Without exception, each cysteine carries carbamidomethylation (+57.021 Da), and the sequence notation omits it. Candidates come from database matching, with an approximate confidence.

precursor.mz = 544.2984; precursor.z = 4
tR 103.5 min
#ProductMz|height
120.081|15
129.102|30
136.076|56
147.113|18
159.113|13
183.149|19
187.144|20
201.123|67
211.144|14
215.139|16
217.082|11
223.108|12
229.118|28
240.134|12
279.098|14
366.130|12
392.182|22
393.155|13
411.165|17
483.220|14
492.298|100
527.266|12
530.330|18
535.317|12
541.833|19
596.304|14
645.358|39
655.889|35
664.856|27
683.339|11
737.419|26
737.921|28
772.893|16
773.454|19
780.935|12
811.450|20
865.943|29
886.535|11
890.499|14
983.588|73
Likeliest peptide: EKENLSYDLVPLKN[Deamidated]GGVGIK (confident)
Mods: deamidation on N14
Mass error: +0.7 ppm
Bond coverage: 11 of 19
Species: Homo sapiens
Ion assignments: 147.11 y1; 159.11 y3^2+; 530.33 y6; 645.36 y7; 773.45 y8; 886.54 y9; 983.59 y10; 492.30 y10^2+; 541.83 y11^2+; 655.89 y13^2+; 737.42 y14^2+; 780.94 y15^2+; 596.30 b10^2+; 129.10 y1-H2O; 240.13 b2-H2O; 483.22 b4-H2O; 683.34 b6-H2O; 183.15 internal PL-CO; 201.12 internal LS; 211.14 internal PL; 229.12 internal DL; 279.10 internal YD; 366.13 internal SYD; 392.18 internal YDL; 136.08 imm(Y); 737.92 y14^2+ M+1

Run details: Species in the dataset: Escherichia coli and Homo sapiens. Conditions of this sample: strain: A549; material: cells; treatment: no fixation; dose: 1 mM labeling reagent; time: 30 min labeling; medium: Ham's F-12K with 10% FBS. Digestion was done with trypsin. Run on Orbitrap Eclipse, fragmented with HCD.